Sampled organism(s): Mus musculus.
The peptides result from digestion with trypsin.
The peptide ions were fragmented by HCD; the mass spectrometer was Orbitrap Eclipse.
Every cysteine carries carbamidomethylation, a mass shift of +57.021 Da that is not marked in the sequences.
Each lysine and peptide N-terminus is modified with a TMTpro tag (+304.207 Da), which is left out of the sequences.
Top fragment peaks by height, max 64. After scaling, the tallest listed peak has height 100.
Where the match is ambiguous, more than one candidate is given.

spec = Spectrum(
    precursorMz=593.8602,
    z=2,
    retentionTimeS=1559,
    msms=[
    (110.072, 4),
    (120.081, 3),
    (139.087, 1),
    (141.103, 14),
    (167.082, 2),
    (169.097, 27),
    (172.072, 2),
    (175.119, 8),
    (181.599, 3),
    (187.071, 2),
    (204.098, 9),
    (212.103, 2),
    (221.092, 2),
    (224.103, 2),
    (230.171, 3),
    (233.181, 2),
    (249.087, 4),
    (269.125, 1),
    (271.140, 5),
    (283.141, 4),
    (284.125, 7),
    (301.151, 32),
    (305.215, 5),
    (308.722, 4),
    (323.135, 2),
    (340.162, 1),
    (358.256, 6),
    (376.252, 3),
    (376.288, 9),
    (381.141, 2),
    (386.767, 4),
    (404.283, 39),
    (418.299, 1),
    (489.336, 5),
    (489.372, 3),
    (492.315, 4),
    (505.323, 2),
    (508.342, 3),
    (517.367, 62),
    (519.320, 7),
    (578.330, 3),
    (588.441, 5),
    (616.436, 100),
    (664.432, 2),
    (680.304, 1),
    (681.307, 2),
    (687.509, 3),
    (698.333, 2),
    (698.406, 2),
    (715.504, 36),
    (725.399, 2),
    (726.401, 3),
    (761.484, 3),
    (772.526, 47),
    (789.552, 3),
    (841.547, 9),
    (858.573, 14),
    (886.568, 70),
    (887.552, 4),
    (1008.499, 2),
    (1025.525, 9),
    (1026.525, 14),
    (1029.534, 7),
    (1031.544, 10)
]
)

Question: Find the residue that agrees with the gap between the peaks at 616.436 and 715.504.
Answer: The spacing of 99.068 matches valine (V), whose residue mass is 99.068.

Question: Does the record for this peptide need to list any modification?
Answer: No modifications to list.

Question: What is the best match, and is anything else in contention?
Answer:
#1 VIVVGNPAN (firm, 99%)

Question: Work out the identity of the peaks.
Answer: 141.103 = internal PA-CO, 169.097 = internal PA, 172.072 = internal GN, 187.071 = y2-NH3, 204.098 = y2, 212.103 = internal NP, 269.125 = internal GNP, 271.140 = internal VGN, 283.141 = y3-H2O, 284.125 = y3-NH3, 301.151 = y3, 305.215 = whole tag, 340.162 = internal GNPA, 376.288 = a1, 404.283 = b1, 489.372 = a2, 517.367 = b2, 588.441 = a3, 616.436 = b3, 687.509 = a4, 715.504 = b4, 772.526 = b5, 858.573 = a6, 886.568 = b6

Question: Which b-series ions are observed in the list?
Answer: b1, b2, b3, b4, b5 and b6.